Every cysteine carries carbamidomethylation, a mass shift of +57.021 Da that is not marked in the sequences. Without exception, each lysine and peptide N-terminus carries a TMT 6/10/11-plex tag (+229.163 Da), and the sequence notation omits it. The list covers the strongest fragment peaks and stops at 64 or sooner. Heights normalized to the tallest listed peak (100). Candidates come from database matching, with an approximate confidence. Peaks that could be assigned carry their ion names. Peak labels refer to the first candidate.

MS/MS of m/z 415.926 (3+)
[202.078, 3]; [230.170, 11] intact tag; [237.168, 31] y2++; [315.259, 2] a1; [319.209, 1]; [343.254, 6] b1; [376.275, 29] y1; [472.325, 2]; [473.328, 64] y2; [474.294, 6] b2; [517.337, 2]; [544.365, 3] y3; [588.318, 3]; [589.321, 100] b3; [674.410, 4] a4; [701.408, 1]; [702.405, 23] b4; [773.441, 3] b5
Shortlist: {"LMDIAPK": "99%"}
Monoisotopic mass: 1244.7568 Da
Backbone bonds with an ion: 6 of 6
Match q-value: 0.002
Measured neutral mass: 1244.756 Da
Order taken from the database: none

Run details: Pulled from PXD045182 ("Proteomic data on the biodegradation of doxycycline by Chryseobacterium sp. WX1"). The sample under study is from Chryseobacterium sp. P567. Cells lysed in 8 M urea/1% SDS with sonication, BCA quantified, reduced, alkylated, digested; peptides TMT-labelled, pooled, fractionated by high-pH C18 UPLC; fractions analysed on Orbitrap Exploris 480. Recorded for this sample: strain: WX1; material: cells; time: 24 h; medium: doxycycline degradation medium. For digestion, trypsin was used. Mass spectrometer: Orbitrap Exploris 480. Fragmentation method: HCD.